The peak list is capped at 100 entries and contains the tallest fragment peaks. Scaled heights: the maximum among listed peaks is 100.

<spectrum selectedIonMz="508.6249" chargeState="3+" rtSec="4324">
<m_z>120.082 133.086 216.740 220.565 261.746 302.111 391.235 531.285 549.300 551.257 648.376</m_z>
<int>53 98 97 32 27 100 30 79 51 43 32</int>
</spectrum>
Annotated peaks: imm. F 120.082 | y3 391.235 | y5-H2O 531.285 | y5 549.300 | b5 551.257 | y6 648.376
Best candidate: HLDQGVLLVTGPFK [strong, 90%]
Modifications: none
Matched intensity: 45%
Bonds covered: 4 of 13
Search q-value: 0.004
Organism: Aspergillus fumigatus
Measured neutral mass: 1522.853 Da
Residues the ladder does not order: H1-G5, V6-L8, T10-G11, P12-K14

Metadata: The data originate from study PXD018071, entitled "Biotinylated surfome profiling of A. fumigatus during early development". The sample is from Aspergillus fumigatus CEA10. Recorded for this sample: strain: CEA10; extract: SDS buffer extract. The proteins underwent trypsin digestion. The peptides were measured on Q Exactive HF.